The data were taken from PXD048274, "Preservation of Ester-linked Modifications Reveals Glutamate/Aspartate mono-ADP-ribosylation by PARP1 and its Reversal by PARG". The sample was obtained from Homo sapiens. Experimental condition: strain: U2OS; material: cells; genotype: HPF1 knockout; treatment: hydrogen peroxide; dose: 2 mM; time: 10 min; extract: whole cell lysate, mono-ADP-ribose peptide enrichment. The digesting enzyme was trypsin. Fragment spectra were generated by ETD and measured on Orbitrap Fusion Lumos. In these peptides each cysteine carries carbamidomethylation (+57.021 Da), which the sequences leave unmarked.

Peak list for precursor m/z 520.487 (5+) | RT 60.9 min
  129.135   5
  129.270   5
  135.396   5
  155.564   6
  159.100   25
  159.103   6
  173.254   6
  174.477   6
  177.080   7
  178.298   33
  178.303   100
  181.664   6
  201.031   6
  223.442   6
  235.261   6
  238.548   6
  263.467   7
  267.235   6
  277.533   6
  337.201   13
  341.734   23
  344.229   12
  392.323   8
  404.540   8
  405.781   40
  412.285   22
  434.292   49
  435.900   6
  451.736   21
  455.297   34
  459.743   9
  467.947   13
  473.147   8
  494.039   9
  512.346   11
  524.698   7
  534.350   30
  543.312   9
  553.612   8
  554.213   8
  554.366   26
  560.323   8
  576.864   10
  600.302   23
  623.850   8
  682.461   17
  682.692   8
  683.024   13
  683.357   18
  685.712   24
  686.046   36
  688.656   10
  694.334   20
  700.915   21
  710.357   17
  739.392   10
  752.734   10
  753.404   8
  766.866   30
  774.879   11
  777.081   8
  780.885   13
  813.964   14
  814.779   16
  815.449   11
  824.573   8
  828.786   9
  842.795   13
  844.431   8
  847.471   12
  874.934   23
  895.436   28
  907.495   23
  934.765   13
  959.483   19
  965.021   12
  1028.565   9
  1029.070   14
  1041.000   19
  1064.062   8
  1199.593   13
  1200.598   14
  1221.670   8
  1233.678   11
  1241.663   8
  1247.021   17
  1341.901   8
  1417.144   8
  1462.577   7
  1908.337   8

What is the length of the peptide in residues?
The peptide has 23 residues.

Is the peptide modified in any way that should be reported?
None to report.

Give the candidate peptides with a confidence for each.
TKPIPKKGTVEGFEPADNKCLLR
Probability correct: 0.99

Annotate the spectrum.
159.100 → z1
337.201 → z5++
341.734 → c6++
344.229 → c3
405.781 → c7++
434.292 → c8++
451.736 → z7++
534.350 → c10++
554.366 → c5
600.302 → z10++
682.461 → c6
682.692 → z18+++
683.024 → z18+++ M+1
683.357 → z18+++ M+2
685.712 → c19+++
686.046 → c19+++ M+1
700.915 → c13++
752.734 → z20+++
766.866 → z13++
813.964 → c15++
895.436 → z16++
959.483 → z17++
1199.593 → z10
1200.598 → z10+H

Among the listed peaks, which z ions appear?
z1, z5, z7, z10, z13, z16, z17, z18 and z20.

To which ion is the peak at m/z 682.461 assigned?
The ion observed at m/z 682.461 is c6. It represents the first 6 residues (TKPIPK), charge 1+.

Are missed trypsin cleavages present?
3, namely after K6, K7 and K19.

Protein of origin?
Signal recognition particle 14 kDa protein (SRP14, P37108), residues 37 to 59.